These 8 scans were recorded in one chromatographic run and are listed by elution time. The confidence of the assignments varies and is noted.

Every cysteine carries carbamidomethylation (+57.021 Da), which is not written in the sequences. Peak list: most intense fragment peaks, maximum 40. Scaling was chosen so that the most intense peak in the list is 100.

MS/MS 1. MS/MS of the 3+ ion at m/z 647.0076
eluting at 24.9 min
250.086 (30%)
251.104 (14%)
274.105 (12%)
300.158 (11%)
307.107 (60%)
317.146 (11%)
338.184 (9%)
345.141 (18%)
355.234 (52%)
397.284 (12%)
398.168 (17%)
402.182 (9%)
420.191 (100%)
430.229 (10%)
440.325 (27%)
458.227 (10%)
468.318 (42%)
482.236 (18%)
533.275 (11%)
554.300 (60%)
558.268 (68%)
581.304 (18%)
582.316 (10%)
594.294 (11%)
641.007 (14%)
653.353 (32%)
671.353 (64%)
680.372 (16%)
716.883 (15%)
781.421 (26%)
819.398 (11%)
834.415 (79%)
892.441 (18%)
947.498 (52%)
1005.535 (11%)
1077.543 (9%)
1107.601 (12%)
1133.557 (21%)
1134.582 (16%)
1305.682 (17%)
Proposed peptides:
1) SYVNGIPTPLGGTHEAGLR (0.60)
2) something unlisted (0.40)
Identified fragments:
250.086 (30%) <none>
251.104 (14%) <b2>
274.105 (12%) <none>
300.158 (11%) <none>
307.107 (60%) <none>
317.146 (11%) <none>
338.184 (9%) <none>
345.141 (18%) <none>
355.234 (52%) <none>
397.284 (12%) <none>
398.168 (17%) <none>
402.182 (9%) <none>
420.191 (100%) <none>
430.229 (10%) <none>
440.325 (27%) <none>
458.227 (10%) <none>
468.318 (42%) <none>
482.236 (18%) <none>
533.275 (11%) <none>
554.300 (60%) <y11^2>
558.268 (68%) <none>
581.304 (18%) <none>
582.316 (10%) <none>
594.294 (11%) <none>
641.007 (14%) <precursor-H2O^3>
653.353 (32%) <y13^2>
671.353 (64%) <none>
680.372 (16%) <none>
716.883 (15%) <none>
781.421 (26%) <none>
819.398 (11%) <none>
834.415 (79%) <none>
892.441 (18%) <none>
947.498 (52%) <none>
1005.535 (11%) <none>
1077.543 (9%) <none>
1107.601 (12%) <y11>
1133.557 (21%) <none>
1134.582 (16%) <none>
1305.682 (17%) <y13>
Further peaks fit a co-eluting peptide: ASGELYLGYYR/2 at m/z 646.32, with 338.18 [y2]; 345.14 [b4]; 458.23 [b5]; 558.27 [y4]; 671.35 [y5]; 834.42 [y6]; 947.50 [y7]

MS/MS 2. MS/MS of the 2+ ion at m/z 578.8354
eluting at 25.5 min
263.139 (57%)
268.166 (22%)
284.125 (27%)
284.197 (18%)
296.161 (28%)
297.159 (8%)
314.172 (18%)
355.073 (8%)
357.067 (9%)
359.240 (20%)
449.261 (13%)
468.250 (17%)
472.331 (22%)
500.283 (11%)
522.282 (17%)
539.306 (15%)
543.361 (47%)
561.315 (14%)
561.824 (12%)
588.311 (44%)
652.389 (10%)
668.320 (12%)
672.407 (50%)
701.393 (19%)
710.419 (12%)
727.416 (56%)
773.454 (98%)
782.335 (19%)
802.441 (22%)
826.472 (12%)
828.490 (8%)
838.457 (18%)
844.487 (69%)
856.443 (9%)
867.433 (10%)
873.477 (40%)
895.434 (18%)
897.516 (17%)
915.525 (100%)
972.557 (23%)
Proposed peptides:
1) AIVATLGAIGDR (0.90)
Formula: C50H89N15O16 | From protein: PBS lyase HEAT-like repeat protein (MXAN_1397, Q1DCG9)
Identified fragments:
263.139 (57%) <none>
268.166 (22%) <none>
284.125 (27%) <none>
284.197 (18%) <b3>
296.161 (28%) <none>
297.159 (8%) <none>
314.172 (18%) <none>
355.073 (8%) <none>
357.067 (9%) <none>
359.240 (20%) <none>
449.261 (13%) <none>
468.250 (17%) <none>
472.331 (22%) <none>
500.283 (11%) <none>
522.282 (17%) <none>
539.306 (15%) <none>
543.361 (47%) <none>
561.315 (14%) <none>
561.824 (12%) <none>
588.311 (44%) <y6>
652.389 (10%) <none>
668.320 (12%) <none>
672.407 (50%) <none>
701.393 (19%) <y7>
710.419 (12%) <none>
727.416 (56%) <none>
773.454 (98%) <none>
782.335 (19%) <none>
802.441 (22%) <y8>
826.472 (12%) <none>
828.490 (8%) <none>
838.457 (18%) <none>
844.487 (69%) <none>
856.443 (9%) <none>
867.433 (10%) <none>
873.477 (40%) <y9>
895.434 (18%) <none>
897.516 (17%) <none>
915.525 (100%) <none>
972.557 (23%) <none>

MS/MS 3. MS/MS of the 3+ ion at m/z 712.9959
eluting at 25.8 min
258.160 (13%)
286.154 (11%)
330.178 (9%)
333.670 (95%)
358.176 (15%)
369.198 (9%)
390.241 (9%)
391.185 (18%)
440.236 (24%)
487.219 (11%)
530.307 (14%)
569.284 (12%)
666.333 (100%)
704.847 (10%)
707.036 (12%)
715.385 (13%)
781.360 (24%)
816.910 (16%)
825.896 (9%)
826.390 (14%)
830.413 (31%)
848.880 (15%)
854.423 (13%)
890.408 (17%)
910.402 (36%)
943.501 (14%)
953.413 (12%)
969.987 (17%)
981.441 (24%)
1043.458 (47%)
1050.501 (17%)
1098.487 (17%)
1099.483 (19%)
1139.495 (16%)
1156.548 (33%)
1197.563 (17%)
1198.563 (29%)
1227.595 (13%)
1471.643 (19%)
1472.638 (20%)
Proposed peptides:
1) [Gln->pyro-Glu]-QFVESFHANIAEDPEAHGR (0.99)
Formula: C94H133N27O31 | From protein: Transcriptional regulator, TetR family (MXAN_0090, Q1DG50)
Identified fragments:
258.160 (13%) <none>
286.154 (11%) <none>
330.178 (9%) <a3>
333.670 (95%) <y6^2>
358.176 (15%) <b3>
369.198 (9%) <y3>
390.241 (9%) <none>
391.185 (18%) <y7^2>
440.236 (24%) <y4>
487.219 (11%) <b4>
530.307 (14%) <none>
569.284 (12%) <y5>
666.333 (100%) <y6>
704.847 (10%) <none>
707.036 (12%) <none>
715.385 (13%) <none>
781.360 (24%) <y7>
816.910 (16%) <none>
825.896 (9%) <y15^2>
826.390 (14%) <y15^2 M+1>
830.413 (31%) <none>
848.880 (15%) <none>
854.423 (13%) <none>
890.408 (17%) <y16^2>
910.402 (36%) <y8>
943.501 (14%) <none>
953.413 (12%) <b17^2>
969.987 (17%) <none>
981.441 (24%) <y9>
1043.458 (47%) <b9>
1050.501 (17%) <none>
1098.487 (17%) <none>
1099.483 (19%) <none>
1139.495 (16%) <none>
1156.548 (33%) <b10>
1197.563 (17%) <none>
1198.563 (29%) <none>
1227.595 (13%) <b11>
1471.643 (19%) <b13>
1472.638 (20%) <b13 M+1>

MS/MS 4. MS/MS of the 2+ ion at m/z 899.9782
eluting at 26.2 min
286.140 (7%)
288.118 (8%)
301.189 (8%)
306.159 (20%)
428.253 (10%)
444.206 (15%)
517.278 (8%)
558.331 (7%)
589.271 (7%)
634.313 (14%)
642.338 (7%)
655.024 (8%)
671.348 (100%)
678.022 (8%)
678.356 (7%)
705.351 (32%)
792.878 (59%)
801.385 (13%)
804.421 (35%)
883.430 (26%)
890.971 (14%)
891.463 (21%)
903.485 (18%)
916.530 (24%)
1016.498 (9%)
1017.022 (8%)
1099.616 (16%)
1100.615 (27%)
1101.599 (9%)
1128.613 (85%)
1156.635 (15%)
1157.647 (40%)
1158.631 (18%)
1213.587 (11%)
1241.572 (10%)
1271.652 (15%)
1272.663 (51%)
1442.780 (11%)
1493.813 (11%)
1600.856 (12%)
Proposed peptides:
1) SALRQDPDVILVGEMR (0.90)
Formula: C76H131N23O25S | From protein: Twitching mobility protein (pilT, Q1DAU3)
Identified fragments:
286.140 (7%) <internal VGE>
288.118 (8%) <none>
301.189 (8%) <none>
306.159 (20%) <y2>
428.253 (10%) <none>
444.206 (15%) <none>
517.278 (8%) <none>
558.331 (7%) <none>
589.271 (7%) <none>
634.313 (14%) <none>
642.338 (7%) <none>
655.024 (8%) <none>
671.348 (100%) <b6>
678.022 (8%) <none>
678.356 (7%) <none>
705.351 (32%) <none>
792.878 (59%) <none>
801.385 (13%) <none>
804.421 (35%) <b15-NH3^2>
883.430 (26%) <b8>
890.971 (14%) <precursor-H2O^2>
891.463 (21%) <precursor-NH3^2>
903.485 (18%) <none>
916.530 (24%) <y8>
1016.498 (9%) <none>
1017.022 (8%) <none>
1099.616 (16%) <none>
1100.615 (27%) <none>
1101.599 (9%) <none>
1128.613 (85%) <y10>
1156.635 (15%) <none>
1157.647 (40%) <none>
1158.631 (18%) <none>
1213.587 (11%) <none>
1241.572 (10%) <none>
1271.652 (15%) <none>
1272.663 (51%) <none>
1442.780 (11%) <none>
1493.813 (11%) <b14>
1600.856 (12%) <none>
Further peaks fit a co-eluting peptide: VVTGGLDGPVVVATGDVSR/2 at m/z 899.49, with 634.31 [y6]; 705.35 [y7]; 903.49 [y9]; 1099.62 [y11]; 1156.64 [y12]

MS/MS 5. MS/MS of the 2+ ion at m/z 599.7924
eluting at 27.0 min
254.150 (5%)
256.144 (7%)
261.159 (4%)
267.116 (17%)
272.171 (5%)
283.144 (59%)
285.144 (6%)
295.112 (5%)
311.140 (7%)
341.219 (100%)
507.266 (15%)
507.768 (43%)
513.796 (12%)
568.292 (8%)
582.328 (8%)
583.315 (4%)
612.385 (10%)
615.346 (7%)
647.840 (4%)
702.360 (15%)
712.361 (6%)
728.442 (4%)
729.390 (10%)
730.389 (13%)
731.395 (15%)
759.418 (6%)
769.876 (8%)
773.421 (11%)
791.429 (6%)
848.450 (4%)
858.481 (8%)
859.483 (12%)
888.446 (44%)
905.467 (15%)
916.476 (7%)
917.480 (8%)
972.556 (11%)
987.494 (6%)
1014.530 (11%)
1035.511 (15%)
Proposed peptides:
1) YFDGDFLPPK (0.90)
Formula: C59H79N11O16 | From protein: 6,7-dimethyl-8-ribityllumazine synthase (ribH, Q1D349)
Identified fragments:
254.150 (5%) <none>
256.144 (7%) <none>
261.159 (4%) <internal FL>
267.116 (17%) <none>
272.171 (5%) <none>
283.144 (59%) <a2>
285.144 (6%) <none>
295.112 (5%) <none>
311.140 (7%) <b2>
341.219 (100%) <y3>
507.266 (15%) <none>
507.768 (43%) <none>
513.796 (12%) <none>
568.292 (8%) <none>
582.328 (8%) <none>
583.315 (4%) <none>
612.385 (10%) <none>
615.346 (7%) <none>
647.840 (4%) <none>
702.360 (15%) <none>
712.361 (6%) <none>
728.442 (4%) <none>
729.390 (10%) <none>
730.389 (13%) <none>
731.395 (15%) <none>
759.418 (6%) <none>
769.876 (8%) <none>
773.421 (11%) <y7>
791.429 (6%) <none>
848.450 (4%) <none>
858.481 (8%) <none>
859.483 (12%) <none>
888.446 (44%) <y8>
905.467 (15%) <none>
916.476 (7%) <none>
917.480 (8%) <none>
972.556 (11%) <none>
987.494 (6%) <none>
1014.530 (11%) <none>
1035.511 (15%) <y9>

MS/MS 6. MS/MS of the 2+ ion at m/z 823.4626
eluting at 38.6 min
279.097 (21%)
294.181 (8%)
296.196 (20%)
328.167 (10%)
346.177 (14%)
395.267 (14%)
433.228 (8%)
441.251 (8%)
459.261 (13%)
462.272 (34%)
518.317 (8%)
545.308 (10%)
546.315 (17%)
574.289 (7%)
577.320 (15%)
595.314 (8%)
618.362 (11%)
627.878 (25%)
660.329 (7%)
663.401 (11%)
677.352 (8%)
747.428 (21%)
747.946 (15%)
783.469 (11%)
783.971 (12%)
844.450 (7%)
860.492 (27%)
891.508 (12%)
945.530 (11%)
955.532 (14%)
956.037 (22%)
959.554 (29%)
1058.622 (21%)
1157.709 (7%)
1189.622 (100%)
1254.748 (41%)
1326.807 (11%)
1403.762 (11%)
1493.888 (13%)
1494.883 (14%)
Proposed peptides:
1) YDIPVVVIEGVPAFK (0.99)
Formula: C80H124N16O21 | From protein: Uncharacterized protein (MXAN_3212, Q1D7G0)
Identified fragments:
279.097 (21%) <b2>
294.181 (8%) <y2>
296.196 (20%) <internal PVV>
328.167 (10%) <none>
346.177 (14%) <none>
395.267 (14%) <internal PVVV>
433.228 (8%) <none>
441.251 (8%) <none>
459.261 (13%) <none>
462.272 (34%) <y4>
518.317 (8%) <none>
545.308 (10%) <none>
546.315 (17%) <none>
574.289 (7%) <none>
577.320 (15%) <none>
595.314 (8%) <none>
618.362 (11%) <y6>
627.878 (25%) <y12^2>
660.329 (7%) <none>
663.401 (11%) <none>
677.352 (8%) <none>
747.428 (21%) <none>
747.946 (15%) <none>
783.469 (11%) <none>
783.971 (12%) <none>
844.450 (7%) <none>
860.492 (27%) <y8>
891.508 (12%) <none>
945.530 (11%) <none>
955.532 (14%) <none>
956.037 (22%) <none>
959.554 (29%) <y9>
1058.622 (21%) <y10>
1157.709 (7%) <y11>
1189.622 (100%) <none>
1254.748 (41%) <y12>
1326.807 (11%) <none>
1403.762 (11%) <none>
1493.888 (13%) <none>
1494.883 (14%) <none>
Further peaks fit a co-eluting peptide: FPTLPFTAEVIDAAR/2 at m/z 824.44, with 346.18 [b3]; 459.26 [b4]; 545.31 [y5]; 844.45 [y8]; 1189.62 [y11]; 1403.76 [y13]

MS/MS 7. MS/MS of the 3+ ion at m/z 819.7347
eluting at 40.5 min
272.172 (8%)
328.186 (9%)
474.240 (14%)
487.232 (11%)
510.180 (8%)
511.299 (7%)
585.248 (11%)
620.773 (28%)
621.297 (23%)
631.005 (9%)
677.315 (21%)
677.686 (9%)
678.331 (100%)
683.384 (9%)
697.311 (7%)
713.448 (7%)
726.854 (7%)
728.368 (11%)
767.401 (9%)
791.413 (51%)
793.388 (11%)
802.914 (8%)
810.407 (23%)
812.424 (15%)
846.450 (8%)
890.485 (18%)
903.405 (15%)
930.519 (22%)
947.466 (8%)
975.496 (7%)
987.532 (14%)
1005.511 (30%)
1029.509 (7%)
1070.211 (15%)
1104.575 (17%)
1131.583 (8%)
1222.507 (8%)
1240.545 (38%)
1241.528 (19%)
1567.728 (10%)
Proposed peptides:
1) QPGEDVALEDDALVDVLGFANNR (0.90)
Formula: C105H165N29O39 | From protein: FKBP-type peptidyl-prolyl isomerase, trigger factor family (MXAN_1178, Q1DD35)
Identified fragments:
272.172 (8%) <none>
328.186 (9%) <internal LVD>
474.240 (14%) <y4>
487.232 (11%) <none>
510.180 (8%) <b5-NH3>
511.299 (7%) <none>
585.248 (11%) <none>
620.773 (28%) <none>
621.297 (23%) <none>
631.005 (9%) <none>
677.315 (21%) <none>
677.686 (9%) <none>
678.331 (100%) <y6>
683.384 (9%) <none>
697.311 (7%) <b7>
713.448 (7%) <none>
726.854 (7%) <none>
728.368 (11%) <none>
767.401 (9%) <none>
791.413 (51%) <y7>
793.388 (11%) <b8-NH3>
802.914 (8%) <none>
810.407 (23%) <b8>
812.424 (15%) <none>
846.450 (8%) <none>
890.485 (18%) <y8>
903.405 (15%) <none>
930.519 (22%) <none>
947.466 (8%) <none>
975.496 (7%) <none>
987.532 (14%) <none>
1005.511 (30%) <y9>
1029.509 (7%) <none>
1070.211 (15%) <none>
1104.575 (17%) <y10>
1131.583 (8%) <none>
1222.507 (8%) <b12-H2O>
1240.545 (38%) <b12>
1241.528 (19%) <none>
1567.728 (10%) <b15>
Further peaks fit a co-eluting peptide: RGQGPETTIVHHAAPAPVAASVGVEYTAPAAPR/4 at m/z 820.43, with 272.17 [y2]; 511.30 [y5]; 683.38 [y7]; 846.45 [y8]; 1131.58 [y11]

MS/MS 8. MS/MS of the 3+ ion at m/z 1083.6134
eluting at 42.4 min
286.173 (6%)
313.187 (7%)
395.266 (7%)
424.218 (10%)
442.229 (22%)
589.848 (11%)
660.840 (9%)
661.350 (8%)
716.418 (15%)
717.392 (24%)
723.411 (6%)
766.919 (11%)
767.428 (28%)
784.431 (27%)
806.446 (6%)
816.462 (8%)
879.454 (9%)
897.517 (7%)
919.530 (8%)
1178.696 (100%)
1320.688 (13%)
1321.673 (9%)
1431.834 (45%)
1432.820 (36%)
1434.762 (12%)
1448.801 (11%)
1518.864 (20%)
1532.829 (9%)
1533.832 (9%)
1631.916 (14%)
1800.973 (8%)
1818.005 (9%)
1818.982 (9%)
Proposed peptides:
1) VSGPTPPGLLASQDLVVVSPGVPLALPEIQAAR (0.90)
Formula: C147H246N38O44 | From protein: UDP-N-acetylmuramoylalanine--D-glutamate ligase (murD, Q1D0S8)
Identified fragments:
286.173 (6%) <none>
313.187 (7%) <internal IQA>
395.266 (7%) <internal PLAL>
424.218 (10%) <b5-H2O>
442.229 (22%) <b5>
589.848 (11%) <y11^2>
660.840 (9%) <none>
661.350 (8%) <none>
716.418 (15%) <y14^2>
717.392 (24%) <none>
723.411 (6%) <none>
766.919 (11%) <none>
767.428 (28%) <none>
784.431 (27%) <y7>
806.446 (6%) <b9>
816.462 (8%) <none>
879.454 (9%) <none>
897.517 (7%) <y8>
919.530 (8%) <b10>
1178.696 (100%) <y11>
1320.688 (13%) <b14>
1321.673 (9%) <none>
1431.834 (45%) <y14>
1432.820 (36%) <none>
1434.762 (12%) <none>
1448.801 (11%) <none>
1518.864 (20%) <y15>
1532.829 (9%) <b16>
1533.832 (9%) <b16 M+1>
1631.916 (14%) <b17>
1800.973 (8%) <b19-NH3>
1818.005 (9%) <b19>
1818.982 (9%) <none>

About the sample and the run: The sample was obtained from Myxococcus xanthus DK 1622. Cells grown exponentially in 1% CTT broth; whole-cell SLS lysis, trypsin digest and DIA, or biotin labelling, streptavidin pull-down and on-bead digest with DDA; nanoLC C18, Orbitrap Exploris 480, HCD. Recorded for this sample: strain: DK1622 background; material: cells. Protein cleavage by trypsin. Note that the data were acquired on Orbitrap Exploris 480 with HCD fragmentation.